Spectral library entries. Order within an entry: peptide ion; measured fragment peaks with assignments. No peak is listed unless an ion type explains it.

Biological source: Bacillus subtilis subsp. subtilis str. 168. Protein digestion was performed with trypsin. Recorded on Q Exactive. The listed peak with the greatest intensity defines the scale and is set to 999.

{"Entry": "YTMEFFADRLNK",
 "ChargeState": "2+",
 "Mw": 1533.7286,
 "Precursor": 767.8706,
 "MZ": [104.053, 120.081, 129.102, 130.086, 136.076, 147.113, 228.134, 233.095, 237.124, 247.108, 261.090, 261.157, 265.120, 362.138, 378.146, 408.157, 530.346, 716.408, 863.472, 1010.541, 1139.578, 1270.618],
 "y": [584, 593, 536, 440, 923, 550, 144, 431, 922, 518, 509, 180, 618, 119, 399, 157, 211, 362, 546, 999, 682, 342],
 "label": ["immonium M", "immonium F", "y1-H2O", "y1-NH3", "immonium Y", "y1", "int. LN", "int. TM", "a2", "b2-H2O", "int. ME", "y2", "b2", "int. TME", "b3-H2O", "int. MEF", "y4", "y6", "y7", "y8", "y9", "y10"]}
Chance of being right: 99%

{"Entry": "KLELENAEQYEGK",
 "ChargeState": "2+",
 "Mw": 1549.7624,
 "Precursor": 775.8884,
 "MZ": [101.108, 129.102, 130.086, 136.076, 147.113, 186.124, 204.134, 215.140, 225.159, 242.186, 243.134, 315.167, 333.177, 353.217, 371.227, 496.239, 624.300, 938.420, 1055.535, 1067.461, 1180.552, 1422.681],
 "y": [66, 999, 75, 195, 129, 120, 321, 58, 37, 83, 69, 127, 96, 55, 37, 124, 54, 67, 34, 117, 61, 49],
 "label": ["a1", "y1-H2O", "y1-NH3", "immonium Y", "y1", "y2-H2O", "y2", "int. LE-CO", "b2-NH3", "b2", "int. LE", "y3-H2O", "y3", "b3-H2O", "b3", "y4", "y5", "y8", "b9", "y9", "y10", "y12"]}
Chance of being right: 99%

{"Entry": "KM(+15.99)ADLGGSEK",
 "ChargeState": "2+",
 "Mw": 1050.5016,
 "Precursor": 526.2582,
 "MZ": [102.055, 129.102, 130.086, 147.113, 212.139, 239.114, 258.145, 398.206, 462.205, 477.234, 494.257, 517.744, 590.317, 705.340, 776.379, 859.419, 923.420],
 "y": [84, 999, 195, 449, 117, 225, 81, 79, 45, 118, 167, 44, 153, 52, 364, 409, 170],
 "label": ["immonium E", "y1-H2O", "y1-NH3", "y1", "b2-CH4SO", "y5^2", "y2-H2O", "b4-CH4SO", "b4", "y5", "precursor-CH4SO^2", "precursor-NH3^2", "y6", "y7", "y8", "y9-CH4SO", "y9"]}
Chance of being right: 99%

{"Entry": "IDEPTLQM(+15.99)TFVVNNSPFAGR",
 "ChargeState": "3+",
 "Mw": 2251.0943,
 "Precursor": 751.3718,
 "MZ": [102.056, 120.082, 175.120, 201.124, 229.119, 232.142, 245.077, 249.093, 358.162, 440.250, 547.301, 634.334, 748.381, 845.395, 862.422, 961.491, 1060.550],
 "y": [90, 999, 215, 208, 531, 117, 162, 94, 192, 107, 920, 236, 379, 98, 635, 560, 316],
 "label": ["immonium E", "immonium F", "y1", "a2", "b2", "y2", "int. DE", "int. M(+15.99)T", "b3", "int. PTLQ", "y5", "y6", "y7", "y8-NH3", "y8", "y9", "y10"]}
Chance of being right: 99%